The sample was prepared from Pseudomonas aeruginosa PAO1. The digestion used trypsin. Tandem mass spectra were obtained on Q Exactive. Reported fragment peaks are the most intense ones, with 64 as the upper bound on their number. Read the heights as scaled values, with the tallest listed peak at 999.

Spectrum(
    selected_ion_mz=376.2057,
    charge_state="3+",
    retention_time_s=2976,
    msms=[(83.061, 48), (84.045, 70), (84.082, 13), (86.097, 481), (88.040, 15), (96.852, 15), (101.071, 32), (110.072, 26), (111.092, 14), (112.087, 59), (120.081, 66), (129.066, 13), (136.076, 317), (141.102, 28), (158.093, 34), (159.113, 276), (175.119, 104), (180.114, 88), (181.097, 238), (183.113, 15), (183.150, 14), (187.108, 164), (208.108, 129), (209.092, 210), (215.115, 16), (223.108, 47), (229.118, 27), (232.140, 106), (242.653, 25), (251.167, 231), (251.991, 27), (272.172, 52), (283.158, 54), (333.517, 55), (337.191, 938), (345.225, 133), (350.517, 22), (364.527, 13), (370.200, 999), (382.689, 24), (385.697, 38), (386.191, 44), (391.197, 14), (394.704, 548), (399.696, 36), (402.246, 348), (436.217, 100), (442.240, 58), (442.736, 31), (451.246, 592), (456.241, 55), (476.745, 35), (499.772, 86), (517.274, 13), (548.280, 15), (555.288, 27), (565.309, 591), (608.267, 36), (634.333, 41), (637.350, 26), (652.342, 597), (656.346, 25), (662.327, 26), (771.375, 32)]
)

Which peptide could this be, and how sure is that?
QPLDGDRLGR [99%]

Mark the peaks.
y1 at 175.12; y2 at 232.14; y3 at 345.23; y4(2+) at 251.17; y6(2+) at 337.19; y7(2+) at 394.70; y8(2+) at 451.25; y9(2+) at 499.77; y9(3+) at 333.52; b9(2+) at 476.75; y1-17 at 158.09; y2-17 at 215.12; y4-17(2+) at 242.65; y6-17 at 656.35; y7-17 at 771.38; y7-18(2+) at 385.70; y7-17(2+) at 386.19; y8-18(2+) at 442.24; y8-17(2+) at 442.74; b2-18 at 208.11; b2-17 at 209.09; b4-18 at 436.22; b6-18 at 608.27; b7-18(2+) at 382.69; a1 at 101.07; parent-18(3+) at 370.20; LD internal at 229.12; immonium Q-17 at 84.05; immonium L/I at 86.10; immonium D at 88.04; immonium R-17 at 112.09